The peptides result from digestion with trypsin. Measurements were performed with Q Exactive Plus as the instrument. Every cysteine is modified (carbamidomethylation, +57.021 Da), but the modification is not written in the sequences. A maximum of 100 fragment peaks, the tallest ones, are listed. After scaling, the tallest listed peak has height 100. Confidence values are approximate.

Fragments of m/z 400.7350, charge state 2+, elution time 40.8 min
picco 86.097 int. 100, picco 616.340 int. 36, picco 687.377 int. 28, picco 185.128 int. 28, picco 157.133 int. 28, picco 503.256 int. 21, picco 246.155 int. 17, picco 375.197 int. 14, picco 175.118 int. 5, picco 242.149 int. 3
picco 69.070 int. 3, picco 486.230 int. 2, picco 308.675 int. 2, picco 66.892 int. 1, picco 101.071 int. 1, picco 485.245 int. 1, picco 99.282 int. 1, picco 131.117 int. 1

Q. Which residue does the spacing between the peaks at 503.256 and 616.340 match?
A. The step is 113.084; leucine or isoleucine (L/I) has residue mass 113.084 and matches it.

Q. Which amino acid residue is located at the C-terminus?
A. Arginine (R)

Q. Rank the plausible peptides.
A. IALQEAR (confident, 99%)

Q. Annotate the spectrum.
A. imm(L/I) (86.097); imm(Q) (101.071); a2 (157.133); y1 (175.118); b2 (185.128); internal-LQ (242.149); y2 (246.155); y5^2 (308.675); y3 (375.197); y4-H2O (485.245); y4-NH3 (486.230); y4 (503.256); y5 (616.340); y6 (687.377)

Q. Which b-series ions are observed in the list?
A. b2.

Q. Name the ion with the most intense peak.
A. m/z: 86.097 | Ion: imm(L/I) | Description: the immonium ion of leucine or isoleucine

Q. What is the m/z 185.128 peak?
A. The peak at m/z 185.128 is assigned to b2, which represents the first 2 residues (IA), charge 1+.